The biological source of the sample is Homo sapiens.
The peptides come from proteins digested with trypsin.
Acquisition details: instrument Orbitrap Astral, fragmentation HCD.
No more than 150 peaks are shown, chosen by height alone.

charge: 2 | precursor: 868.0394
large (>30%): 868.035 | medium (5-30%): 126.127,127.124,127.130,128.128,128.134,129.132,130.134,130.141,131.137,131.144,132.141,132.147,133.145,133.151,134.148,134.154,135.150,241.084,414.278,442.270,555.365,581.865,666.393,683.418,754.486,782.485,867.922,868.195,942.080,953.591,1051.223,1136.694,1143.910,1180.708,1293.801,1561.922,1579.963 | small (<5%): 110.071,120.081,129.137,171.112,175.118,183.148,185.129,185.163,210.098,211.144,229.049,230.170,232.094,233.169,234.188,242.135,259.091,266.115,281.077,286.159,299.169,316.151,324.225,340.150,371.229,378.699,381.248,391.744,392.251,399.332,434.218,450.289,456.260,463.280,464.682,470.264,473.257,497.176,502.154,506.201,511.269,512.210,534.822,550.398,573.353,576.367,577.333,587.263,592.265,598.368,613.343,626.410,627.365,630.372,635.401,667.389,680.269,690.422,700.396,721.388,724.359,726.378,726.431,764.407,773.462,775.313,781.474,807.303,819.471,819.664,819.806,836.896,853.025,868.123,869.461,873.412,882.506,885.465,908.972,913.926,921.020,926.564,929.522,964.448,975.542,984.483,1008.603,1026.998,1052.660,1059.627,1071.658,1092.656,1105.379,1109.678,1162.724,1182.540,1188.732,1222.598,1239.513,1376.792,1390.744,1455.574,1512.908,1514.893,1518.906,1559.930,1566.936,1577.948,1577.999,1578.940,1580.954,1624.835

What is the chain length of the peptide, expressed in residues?
It has 13 residues.

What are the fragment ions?
H immonium (110.07), reporter ion (126.13), reporter ion (127.12), reporter ion (127.13), reporter ion (128.13), reporter ion (128.13), reporter ion (129.13), reporter ion (129.14), reporter ion (130.13), reporter ion (130.14), reporter ion (131.14), reporter ion (131.14), reporter ion (132.14), reporter ion (132.15), reporter ion (133.15), reporter ion (133.15), reporter ion (134.15), reporter ion (134.15), reporter ion (135.15), y(1) (175.12), int PLI (324.23), int PLIG (381.25), a(1) (414.28), b(1) (442.27), int IGWV (456.26), b(2) (555.37), y(4) (573.35), b(9)^2 (581.87), y(5)-NH3 (613.34), y(5) (630.37), int PLIGWV (666.39), b(4) (683.42), y(6)-NH3 (726.43), a(5) (754.49), b(5) (782.49), prec^2 (868.04), y(8) (953.59), y(9) (1052.66), y(10)-NH3 (1092.66), y(10) (1109.68), b(9) (1162.72), y(11) (1180.71), y(12) (1293.80)

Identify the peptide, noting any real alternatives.
[TMTpro]-HLAGVPLIGWVLR
Reliability: secure
Not ruled out: none close